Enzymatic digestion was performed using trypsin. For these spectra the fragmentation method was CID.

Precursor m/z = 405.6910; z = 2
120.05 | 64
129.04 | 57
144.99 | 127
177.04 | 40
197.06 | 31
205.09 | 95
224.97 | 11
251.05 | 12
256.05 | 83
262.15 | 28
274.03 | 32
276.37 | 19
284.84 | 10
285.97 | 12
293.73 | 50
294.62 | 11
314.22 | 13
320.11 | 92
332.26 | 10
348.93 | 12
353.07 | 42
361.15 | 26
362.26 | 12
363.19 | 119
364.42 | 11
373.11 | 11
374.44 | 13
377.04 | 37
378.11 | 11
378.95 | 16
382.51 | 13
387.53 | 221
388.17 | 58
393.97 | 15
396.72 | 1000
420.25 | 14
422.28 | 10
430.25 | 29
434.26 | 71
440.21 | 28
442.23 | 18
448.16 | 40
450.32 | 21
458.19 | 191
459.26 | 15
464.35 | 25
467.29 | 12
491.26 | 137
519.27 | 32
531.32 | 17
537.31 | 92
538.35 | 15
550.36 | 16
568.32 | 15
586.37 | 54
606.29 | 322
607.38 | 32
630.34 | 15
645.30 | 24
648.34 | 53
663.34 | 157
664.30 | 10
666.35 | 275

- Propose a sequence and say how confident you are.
  1) FGDGATSR | very strong, 99%

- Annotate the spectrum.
  y6	606.29
y5	491.26
y3	363.19
b3	320.11
y2	262.15
y7-H2O	645.30

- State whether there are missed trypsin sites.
  Missed cleavages: none.

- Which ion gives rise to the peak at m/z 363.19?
  The ion observed at m/z 363.19 is y3. It represents the last 3 residues (TSR), charge 1+.

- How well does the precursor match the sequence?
  Theoretical m/z 405.6907; mass error +0.8 ppm.

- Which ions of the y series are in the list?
  y2, y3, y5 and y6.